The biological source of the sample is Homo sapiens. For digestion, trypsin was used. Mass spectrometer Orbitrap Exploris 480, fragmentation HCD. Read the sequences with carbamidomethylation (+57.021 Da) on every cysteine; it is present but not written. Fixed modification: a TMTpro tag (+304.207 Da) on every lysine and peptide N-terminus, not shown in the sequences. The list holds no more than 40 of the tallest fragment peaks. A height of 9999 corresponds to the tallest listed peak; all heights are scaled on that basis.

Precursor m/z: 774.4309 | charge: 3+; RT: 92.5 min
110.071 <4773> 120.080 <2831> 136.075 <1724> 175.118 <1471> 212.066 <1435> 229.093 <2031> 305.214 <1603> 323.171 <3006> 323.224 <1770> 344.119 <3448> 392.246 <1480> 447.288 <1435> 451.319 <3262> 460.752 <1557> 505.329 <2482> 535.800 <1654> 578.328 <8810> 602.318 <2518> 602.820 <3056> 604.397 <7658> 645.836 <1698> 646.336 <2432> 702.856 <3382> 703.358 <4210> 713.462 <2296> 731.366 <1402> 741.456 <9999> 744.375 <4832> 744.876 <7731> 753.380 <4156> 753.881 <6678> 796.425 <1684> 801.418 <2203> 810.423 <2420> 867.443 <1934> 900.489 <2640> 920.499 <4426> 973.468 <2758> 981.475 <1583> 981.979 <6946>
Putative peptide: AAMPPQIIQFPEDQK (90%)
Monoisotopic mass: 2320.2746 Da
Intensity explained: 22%
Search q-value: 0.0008
Source protein: Myosin light chain kinase, smooth muscle (MYLK, Q15746)
Taxon: Homo sapiens
Annotation:
* 578.328 = b3
* 920.499 = y5
* 451.319 = y1
* 323.171 = internal-PPQ
* 120.080 = Imm-F
* 900.489 = b6
* 305.214 = intact tag
* 460.752 = y5 2+
* 447.288 = b2